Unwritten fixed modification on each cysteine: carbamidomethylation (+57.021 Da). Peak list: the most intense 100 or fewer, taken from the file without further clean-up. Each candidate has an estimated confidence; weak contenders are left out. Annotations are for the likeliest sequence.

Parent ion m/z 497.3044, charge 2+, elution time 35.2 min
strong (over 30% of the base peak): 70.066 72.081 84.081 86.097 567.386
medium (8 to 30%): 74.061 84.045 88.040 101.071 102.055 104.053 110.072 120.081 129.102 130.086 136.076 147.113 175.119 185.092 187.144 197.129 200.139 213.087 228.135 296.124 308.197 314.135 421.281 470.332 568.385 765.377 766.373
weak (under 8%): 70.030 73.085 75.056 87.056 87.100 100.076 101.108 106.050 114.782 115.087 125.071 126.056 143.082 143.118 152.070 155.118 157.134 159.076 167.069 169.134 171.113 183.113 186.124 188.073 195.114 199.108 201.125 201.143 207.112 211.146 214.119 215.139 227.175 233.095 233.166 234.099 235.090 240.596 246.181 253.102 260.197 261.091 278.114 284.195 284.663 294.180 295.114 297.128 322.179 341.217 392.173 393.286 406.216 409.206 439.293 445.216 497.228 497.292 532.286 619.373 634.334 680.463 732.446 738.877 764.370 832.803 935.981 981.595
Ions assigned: 147.11 y1 +K, 260.20 y2 +I, 470.33 y4 +PI, 567.39 y5 +P, 284.20 y5^2, 213.09 b2 +DP, 314.14 b3 +T, 129.10 y1-H2O, 130.09 y1-NH3, 296.12 b3-H2O, 409.21 b4-H2O, 88.04 a1, 185.09 a2, 308.20 internal IPP, 421.28 internal IPPI, 70.07 immonium P, 74.06 immonium T, 84.08 immonium K-NH3, 86.10 immonium L/I, 101.11 immonium K, 87.10 immonium L/I M+1, 297.13 b3-H2O M+1, 568.39 y5 M+1
Call: DPTIPPIIK [near certain, 99%]
PTMs: none
Chemical formula: C47H80N10O13
Bonds covered: 6 of 8
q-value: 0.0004
Taxon: Anaerostipes caccae
Neutral mass: 992.594 Da
Residues the ladder does not order: D1-P2, P6-I7

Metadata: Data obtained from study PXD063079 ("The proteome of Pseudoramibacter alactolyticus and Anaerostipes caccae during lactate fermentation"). The study's record names Anaerostipes caccae and Pseudoramibacter alactolyticus. Recorded for this sample: material: cells; time: mid-exponential phase. For digestion, trypsin was used. Setup: Q Exactive, HCD.